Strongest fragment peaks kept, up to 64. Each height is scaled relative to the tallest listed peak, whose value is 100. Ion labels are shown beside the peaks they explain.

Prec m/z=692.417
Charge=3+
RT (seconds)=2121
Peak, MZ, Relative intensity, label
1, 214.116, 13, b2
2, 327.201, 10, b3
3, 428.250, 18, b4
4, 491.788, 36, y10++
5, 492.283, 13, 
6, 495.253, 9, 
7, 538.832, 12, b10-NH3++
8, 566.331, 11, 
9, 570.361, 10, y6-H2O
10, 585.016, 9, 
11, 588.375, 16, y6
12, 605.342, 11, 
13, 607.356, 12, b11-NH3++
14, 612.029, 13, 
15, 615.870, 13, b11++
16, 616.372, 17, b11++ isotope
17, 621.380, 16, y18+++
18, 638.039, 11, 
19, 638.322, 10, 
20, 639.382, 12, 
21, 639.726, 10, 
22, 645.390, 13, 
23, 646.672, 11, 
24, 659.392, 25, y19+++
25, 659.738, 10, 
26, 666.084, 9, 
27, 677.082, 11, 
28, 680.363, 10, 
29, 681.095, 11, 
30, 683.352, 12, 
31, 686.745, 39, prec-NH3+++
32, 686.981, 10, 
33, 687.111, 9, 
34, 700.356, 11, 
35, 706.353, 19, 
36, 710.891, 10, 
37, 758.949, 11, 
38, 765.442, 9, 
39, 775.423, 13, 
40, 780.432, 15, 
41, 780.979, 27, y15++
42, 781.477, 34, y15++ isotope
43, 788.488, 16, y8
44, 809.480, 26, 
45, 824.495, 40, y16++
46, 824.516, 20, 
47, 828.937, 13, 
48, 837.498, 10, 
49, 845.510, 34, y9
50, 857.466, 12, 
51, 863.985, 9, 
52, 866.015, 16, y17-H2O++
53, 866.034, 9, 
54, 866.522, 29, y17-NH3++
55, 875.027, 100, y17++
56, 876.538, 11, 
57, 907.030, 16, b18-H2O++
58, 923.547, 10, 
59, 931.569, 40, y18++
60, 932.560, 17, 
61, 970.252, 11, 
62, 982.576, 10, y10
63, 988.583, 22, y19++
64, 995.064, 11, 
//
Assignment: VNITSPVRLIHGTVGKSALL
ID confidence: 90%
Alternatives: -
PTMs: none | Formula: C93H163N27O26 | Matched intensity: 57% | Backbone bonds with an ion: 9 of 19 | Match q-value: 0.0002 | Source protein: Hepatic and glial cell adhesion molecule (Hepacam, Q640R3) | Residues: 34-53 | Taxon: Mus musculus | Residues the ladder does not order: P6-I10, T13-V14, G15-L20

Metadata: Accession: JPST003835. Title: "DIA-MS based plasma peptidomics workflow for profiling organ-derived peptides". The sample is from Mus musculus. Recorded for this sample: material: cerebellum; extract: endogenous peptide extract. The peptides were not produced by a protease digestion step. Mass spectrometer: timsTOF HT.